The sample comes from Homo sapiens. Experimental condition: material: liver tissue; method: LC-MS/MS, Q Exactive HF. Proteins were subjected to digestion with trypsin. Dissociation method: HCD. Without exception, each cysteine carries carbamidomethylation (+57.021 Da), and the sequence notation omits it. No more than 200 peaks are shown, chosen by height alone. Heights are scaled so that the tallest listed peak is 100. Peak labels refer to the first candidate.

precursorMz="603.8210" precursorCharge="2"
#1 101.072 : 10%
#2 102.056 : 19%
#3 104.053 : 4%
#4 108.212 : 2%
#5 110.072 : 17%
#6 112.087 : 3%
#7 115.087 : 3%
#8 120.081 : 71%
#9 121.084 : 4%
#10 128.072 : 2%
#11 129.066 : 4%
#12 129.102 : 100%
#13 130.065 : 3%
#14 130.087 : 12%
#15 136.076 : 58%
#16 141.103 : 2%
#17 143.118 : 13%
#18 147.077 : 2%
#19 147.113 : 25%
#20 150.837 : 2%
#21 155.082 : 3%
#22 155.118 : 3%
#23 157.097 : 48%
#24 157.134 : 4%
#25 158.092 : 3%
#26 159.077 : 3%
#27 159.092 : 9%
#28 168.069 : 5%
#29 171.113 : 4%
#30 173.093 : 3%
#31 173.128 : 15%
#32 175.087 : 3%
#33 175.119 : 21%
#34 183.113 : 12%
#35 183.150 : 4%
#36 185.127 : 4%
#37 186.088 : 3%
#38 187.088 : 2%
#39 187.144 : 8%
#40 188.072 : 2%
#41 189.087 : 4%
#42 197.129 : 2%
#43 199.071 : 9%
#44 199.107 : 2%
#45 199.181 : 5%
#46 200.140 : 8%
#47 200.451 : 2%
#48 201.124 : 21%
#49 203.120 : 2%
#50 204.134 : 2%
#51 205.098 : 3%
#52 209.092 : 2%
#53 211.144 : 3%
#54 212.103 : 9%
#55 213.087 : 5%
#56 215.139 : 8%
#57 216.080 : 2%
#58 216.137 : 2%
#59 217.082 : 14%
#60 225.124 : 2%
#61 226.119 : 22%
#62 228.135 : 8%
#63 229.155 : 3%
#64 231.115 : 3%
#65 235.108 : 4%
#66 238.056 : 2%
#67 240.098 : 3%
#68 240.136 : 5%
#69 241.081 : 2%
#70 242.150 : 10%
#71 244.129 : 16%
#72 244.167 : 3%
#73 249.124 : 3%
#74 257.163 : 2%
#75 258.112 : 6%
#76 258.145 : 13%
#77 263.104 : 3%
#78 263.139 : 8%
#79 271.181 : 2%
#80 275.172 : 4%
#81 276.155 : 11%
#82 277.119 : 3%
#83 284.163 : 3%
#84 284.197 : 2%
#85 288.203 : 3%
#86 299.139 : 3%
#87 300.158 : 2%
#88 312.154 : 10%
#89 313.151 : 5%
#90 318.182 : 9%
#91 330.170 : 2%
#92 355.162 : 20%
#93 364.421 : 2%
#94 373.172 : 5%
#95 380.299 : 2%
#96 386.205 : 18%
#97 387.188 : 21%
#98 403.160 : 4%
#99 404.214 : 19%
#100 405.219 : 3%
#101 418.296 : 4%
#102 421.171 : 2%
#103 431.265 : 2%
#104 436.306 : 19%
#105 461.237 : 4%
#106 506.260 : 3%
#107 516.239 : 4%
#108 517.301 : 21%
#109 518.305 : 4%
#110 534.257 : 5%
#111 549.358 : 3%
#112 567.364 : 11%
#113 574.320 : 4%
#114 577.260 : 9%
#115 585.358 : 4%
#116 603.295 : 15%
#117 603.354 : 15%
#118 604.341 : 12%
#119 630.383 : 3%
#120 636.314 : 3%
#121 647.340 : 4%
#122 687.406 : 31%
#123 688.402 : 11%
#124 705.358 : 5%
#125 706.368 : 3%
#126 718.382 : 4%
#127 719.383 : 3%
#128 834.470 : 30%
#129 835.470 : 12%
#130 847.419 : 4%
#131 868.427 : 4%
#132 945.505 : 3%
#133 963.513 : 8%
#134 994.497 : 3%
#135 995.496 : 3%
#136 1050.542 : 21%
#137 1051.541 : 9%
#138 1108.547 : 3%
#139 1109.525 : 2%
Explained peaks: imm(Q) = 101.072, imm(E) = 102.056, imm(F) = 120.081, imm(F) 13C = 121.084, a_1 = 129.102, y_1-NH3 = 130.087, int(GL-CO) = 143.118, y_1 = 147.113, b_1 = 157.097, int(GL) = 171.113, int(SE-CO) = 189.087, int(SE-H2O) = 199.071, int(FG) = 205.098, a_2 = 216.137, int(SE) = 217.082, b_2-H2O = 226.119, int(IQ) = 242.150, b_2 = 244.129, int(EF-CO) = 249.124, y_2-H2O = 258.145, y_2 = 276.155, int(EF) = 277.119, int(GLI) = 284.197, int(FGL) = 318.182, b_3-H2O = 355.162, b_3 = 373.172, y_3-H2O = 386.205, y_3-NH3 = 387.188, y_3 = 404.214, y_3 13C = 405.219, int(SEFG) = 421.171, int(FGLI) = 431.265, y_4 = 517.301, y_4 13C = 518.305, b_5 = 577.260, y_5 = 630.383, y_6 = 687.406, y_7 = 834.470, y_7 13C = 835.470, y_8-H2O = 945.505, y_8 = 963.513, y_9 = 1050.542, y_9 13C = 1051.541
Call: (carb)-LSEFGLIQEK (99%)
Molecular formula: C54H87N13O18
Bond coverage: 9 of 9
Protein match: Complex I assembly factor ACAD9, mitochondrial (ACAD9, Q9H845)
Location: 336-345
Organism: Homo sapiens
Neutral mass: 1205.627 Da